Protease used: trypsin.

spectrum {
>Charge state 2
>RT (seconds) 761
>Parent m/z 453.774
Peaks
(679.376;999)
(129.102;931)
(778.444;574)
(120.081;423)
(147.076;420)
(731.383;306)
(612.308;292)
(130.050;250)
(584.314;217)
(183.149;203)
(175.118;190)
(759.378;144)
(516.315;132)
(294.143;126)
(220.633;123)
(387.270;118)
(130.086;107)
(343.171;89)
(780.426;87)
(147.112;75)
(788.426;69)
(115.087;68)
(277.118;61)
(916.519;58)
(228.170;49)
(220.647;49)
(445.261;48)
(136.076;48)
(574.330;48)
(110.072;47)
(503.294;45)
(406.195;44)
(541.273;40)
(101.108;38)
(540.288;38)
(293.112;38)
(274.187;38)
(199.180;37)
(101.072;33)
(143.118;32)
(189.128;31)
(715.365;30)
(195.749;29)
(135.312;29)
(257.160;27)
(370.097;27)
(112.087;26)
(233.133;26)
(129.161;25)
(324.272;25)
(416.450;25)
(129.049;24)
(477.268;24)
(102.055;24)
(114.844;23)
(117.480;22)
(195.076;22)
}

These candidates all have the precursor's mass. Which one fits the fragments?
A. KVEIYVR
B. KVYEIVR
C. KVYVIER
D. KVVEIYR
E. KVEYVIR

KVYEIVR, candidate B.

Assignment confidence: very high
Identified fragments: 101.108 is a1 | 102.055 is immonium E | 112.087 is immonium R-NH3 | 136.076 is immonium Y | 175.118 is y1 | 228.170 is b2 | 257.160 is y2-NH3 | 274.187 is y2 | 387.270 is y3 | 406.195 is internal YEI | 445.261 is precursor-NH3++ | 516.315 is y4 | 679.376 is y5 | 778.444 is y6